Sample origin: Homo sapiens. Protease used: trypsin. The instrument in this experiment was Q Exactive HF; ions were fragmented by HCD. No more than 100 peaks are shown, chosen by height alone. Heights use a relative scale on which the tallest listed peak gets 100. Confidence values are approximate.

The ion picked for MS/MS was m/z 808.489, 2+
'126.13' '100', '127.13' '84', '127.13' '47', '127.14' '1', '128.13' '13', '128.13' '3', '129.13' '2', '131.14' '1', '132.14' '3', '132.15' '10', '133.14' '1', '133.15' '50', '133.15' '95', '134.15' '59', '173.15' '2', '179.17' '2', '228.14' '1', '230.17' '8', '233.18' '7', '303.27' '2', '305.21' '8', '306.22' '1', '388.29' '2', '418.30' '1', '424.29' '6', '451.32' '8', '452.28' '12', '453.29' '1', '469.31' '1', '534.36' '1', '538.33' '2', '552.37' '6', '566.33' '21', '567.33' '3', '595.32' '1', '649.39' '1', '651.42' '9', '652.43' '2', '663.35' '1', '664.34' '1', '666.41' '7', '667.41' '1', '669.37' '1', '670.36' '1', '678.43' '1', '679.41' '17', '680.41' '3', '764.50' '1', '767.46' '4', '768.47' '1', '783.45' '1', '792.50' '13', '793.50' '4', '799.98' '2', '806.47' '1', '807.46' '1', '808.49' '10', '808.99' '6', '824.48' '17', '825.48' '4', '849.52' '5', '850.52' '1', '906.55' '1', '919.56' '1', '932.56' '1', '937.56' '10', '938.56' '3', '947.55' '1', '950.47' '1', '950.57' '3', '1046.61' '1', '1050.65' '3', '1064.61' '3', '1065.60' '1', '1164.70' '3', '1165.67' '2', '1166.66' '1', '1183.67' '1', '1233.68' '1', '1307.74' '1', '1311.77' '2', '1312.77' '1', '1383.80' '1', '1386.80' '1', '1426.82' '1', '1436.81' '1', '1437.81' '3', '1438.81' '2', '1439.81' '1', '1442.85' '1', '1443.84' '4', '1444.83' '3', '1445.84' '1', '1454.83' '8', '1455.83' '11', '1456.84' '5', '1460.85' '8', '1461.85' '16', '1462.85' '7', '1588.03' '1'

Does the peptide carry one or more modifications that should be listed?
Yes, it carries a TMTpro tag on the N-terminus and a TMTpro tag on K9.

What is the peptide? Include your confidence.
(tmtpro)-FNILGTNTK(tmtpro)
ID confidence: high
Alternatives: none in contention

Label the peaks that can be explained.
126.13 -> tag reporter; 127.13 -> tag reporter; 127.13 -> tag reporter; 127.14 -> tag reporter; 128.13 -> tag reporter; 128.13 -> tag reporter; 129.13 -> tag reporter; 131.14 -> tag reporter; 132.14 -> tag reporter; 132.15 -> tag reporter; 133.14 -> tag reporter; 133.15 -> tag reporter; 133.15 -> tag reporter; 134.15 -> tag reporter; 228.14 -> internal-NI; 305.21 -> tag ion; 306.22 -> tag ion+i; 424.29 -> a1; 451.32 -> y1; 452.28 -> b1; 453.29 -> b1+i; 534.36 -> y2-H2O; 538.33 -> a2; 552.37 -> y2; 566.33 -> b2; 567.33 -> b2+i; 649.39 -> y3-NH3; 651.42 -> a3; 666.41 -> y3; 667.41 -> y3+i; 679.41 -> b3; 680.41 -> b3+i; 764.50 -> a4; 767.46 -> y4; 768.47 -> y4+i; 792.50 -> b4; 793.50 -> b4+i; 799.98 -> p-NH3^2; 806.47 -> y5-H2O; 808.49 -> p^2; 808.99 -> p^2+i; 824.48 -> y5; 825.48 -> y5+i; 849.52 -> b5; 850.52 -> b5+i; 919.56 -> y6-H2O; 932.56 -> b6-H2O; 937.56 -> y6; 938.56 -> y6+i; 950.57 -> b6; 1046.61 -> b7-H2O; 1050.65 -> y7; 1064.61 -> b7; 1065.60 -> b7+i; 1164.70 -> y8

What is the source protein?
Signal transducer and activator of transcription 3 (STAT3, P40763), residues 384 to 392.